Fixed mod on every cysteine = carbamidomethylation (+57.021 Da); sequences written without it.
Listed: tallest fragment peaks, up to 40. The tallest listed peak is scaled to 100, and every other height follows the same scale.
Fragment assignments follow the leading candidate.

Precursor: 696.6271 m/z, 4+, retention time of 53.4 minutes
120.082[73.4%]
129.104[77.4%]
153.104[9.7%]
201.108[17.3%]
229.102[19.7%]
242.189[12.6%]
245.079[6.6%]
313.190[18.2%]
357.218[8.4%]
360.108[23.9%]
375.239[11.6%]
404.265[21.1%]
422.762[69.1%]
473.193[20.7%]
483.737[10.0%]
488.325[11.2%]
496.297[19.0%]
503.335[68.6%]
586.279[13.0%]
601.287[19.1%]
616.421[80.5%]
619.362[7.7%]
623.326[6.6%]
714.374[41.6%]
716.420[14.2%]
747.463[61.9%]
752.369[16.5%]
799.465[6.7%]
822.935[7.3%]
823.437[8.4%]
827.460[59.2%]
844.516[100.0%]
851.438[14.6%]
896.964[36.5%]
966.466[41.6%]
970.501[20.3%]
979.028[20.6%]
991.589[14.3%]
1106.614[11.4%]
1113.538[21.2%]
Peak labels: 404.265 (y3 +TRK), 503.335 (y4 +V), 616.421 (y5 +I), 747.463 (y6 +M), 844.516 (y7 +P), 422.762 (y7^2+), 991.589 (y8 +F), 496.297 (y8^2+), 1106.614 (y9 +D), 822.935 (y13^2+), 979.028 (y16^2+ +PSK), 242.189 (b2 +LK), 357.218 (b3 +D), 601.287 (b5 +ED), 714.374 (b6 +L), 827.460 (b7 +L), 896.964 (b15^2+), 970.501 (b16^2+ +F), 129.104 (y1-18), 799.465 (a7), 201.108 (internal PM-28), 229.102 (internal PM), 245.079 (internal DE), 313.190 (internal PSK), 360.108 (internal DED), 473.193 (internal DEDL), 623.326 (internal PSKYF), 752.369 (internal PSKYFE), 120.082 (imm F), 823.437 (y13^2+ 13C)
Candidate: LKDEDLLPSKYFEVDFPMIVTRK, 99%
PTMs: none | Chemical formula: C129H203N29O37S | Matched intensity: 86% | Bonds covered: 13 of 22 | Source protein: Leucine carboxyl methyltransferase 1 (LCMT1, Q9UIC8) | Position in protein: 108-130 | Species: Homo sapiens | Neutral mass: 2782.479 Da

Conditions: Sample organism: Homo sapiens. The proteins were cleaved with trypsin. Method used for fragmentation: HCD.